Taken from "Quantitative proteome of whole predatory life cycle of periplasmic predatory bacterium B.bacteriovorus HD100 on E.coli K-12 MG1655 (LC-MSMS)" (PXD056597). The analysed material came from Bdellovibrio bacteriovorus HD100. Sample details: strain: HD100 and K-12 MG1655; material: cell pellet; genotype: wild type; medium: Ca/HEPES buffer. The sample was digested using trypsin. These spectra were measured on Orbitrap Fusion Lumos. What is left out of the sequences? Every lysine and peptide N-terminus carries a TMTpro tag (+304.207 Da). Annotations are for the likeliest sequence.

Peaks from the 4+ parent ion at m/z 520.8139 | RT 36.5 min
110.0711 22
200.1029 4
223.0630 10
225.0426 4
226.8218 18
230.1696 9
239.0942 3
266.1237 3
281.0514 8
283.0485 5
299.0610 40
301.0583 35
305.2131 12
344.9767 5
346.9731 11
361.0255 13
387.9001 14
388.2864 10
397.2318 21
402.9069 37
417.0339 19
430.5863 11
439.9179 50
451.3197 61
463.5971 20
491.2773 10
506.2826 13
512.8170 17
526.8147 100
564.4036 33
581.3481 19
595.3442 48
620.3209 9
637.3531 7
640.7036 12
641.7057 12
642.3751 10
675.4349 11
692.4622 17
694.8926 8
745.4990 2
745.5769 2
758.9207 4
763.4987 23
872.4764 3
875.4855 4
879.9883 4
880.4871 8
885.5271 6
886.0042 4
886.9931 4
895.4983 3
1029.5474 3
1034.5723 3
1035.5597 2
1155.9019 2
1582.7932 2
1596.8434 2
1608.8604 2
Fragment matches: 451.3197 y1, 564.4036 y2, 692.4622 y3, 763.4987 y4, 491.2773 b2, 620.3209 b3, 526.8147 b4++, 595.3442 b5++, 397.2318 b5+++, 439.9179 b6+++, 694.8926 b7++, 463.5971 b7+++, 758.9207 b8++, 506.2826 b8+++, 675.4349 y3-NH3, 200.1029 internal-QA, 266.1237 internal-HQ, 110.0711 imm H, 305.2131 whole tag
Leading candidate: GEEKHQAQIK (prob. 99%)
Chemical formula: C73[13C]21H157N19[15N]6O26
Precursor error: +0.3 ppm
Cleavages seen: 8 of 9
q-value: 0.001
Protein's organism: Bdellovibrio bacteriovorus
Stretches of unproven order: G1-E2